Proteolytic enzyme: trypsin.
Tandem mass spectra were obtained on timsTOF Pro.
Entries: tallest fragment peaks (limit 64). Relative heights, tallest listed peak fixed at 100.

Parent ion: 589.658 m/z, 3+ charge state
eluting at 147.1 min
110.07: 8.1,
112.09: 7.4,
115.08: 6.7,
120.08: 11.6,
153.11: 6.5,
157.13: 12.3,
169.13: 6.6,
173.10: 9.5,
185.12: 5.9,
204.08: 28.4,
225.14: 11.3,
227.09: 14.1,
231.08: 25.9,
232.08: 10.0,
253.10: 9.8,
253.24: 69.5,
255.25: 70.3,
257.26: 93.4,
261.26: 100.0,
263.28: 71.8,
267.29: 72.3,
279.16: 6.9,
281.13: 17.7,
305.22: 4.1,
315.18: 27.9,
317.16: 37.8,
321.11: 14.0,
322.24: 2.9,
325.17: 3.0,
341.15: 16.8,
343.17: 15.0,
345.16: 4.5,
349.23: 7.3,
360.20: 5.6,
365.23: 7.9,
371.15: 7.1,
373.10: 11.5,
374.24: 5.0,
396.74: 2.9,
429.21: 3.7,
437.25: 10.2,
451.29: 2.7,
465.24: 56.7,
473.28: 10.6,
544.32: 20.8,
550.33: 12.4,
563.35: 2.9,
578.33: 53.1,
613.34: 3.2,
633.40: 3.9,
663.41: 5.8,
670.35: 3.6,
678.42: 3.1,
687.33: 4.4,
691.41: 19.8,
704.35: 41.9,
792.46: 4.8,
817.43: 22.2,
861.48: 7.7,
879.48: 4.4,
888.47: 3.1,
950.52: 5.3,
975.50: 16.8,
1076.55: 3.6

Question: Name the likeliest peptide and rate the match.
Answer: [TMTpro]-C[Carbamidomethyl]LLTSAIC[Carbamidomethyl]ALQGR
Probability correct: 99%

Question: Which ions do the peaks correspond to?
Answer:
343.17  y3-NH3
345.16  int(AIC[Carbamidomethyl])
360.20  y3
437.25  a1
465.24  b1
473.28  y4
544.32  y5
550.33  a2
578.33  b2
663.41  a3
687.33  y6-NH3
691.41  b3
704.35  y6
792.46  b4
817.43  y7
861.48  b5-H2O
879.48  b5
888.47  y8
950.52  b6
975.50  y9
1076.55  y10

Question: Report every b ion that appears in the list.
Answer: b1, b2, b3, b4, b5 and b6.

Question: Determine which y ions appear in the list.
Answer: y3, y4, y5, y6, y7, y8, y9 and y10.

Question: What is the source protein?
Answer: Superkiller complex protein 3 (Ttc37, G3H761), residues 1161 to 1173 (not unique: other genes encoding it, 1).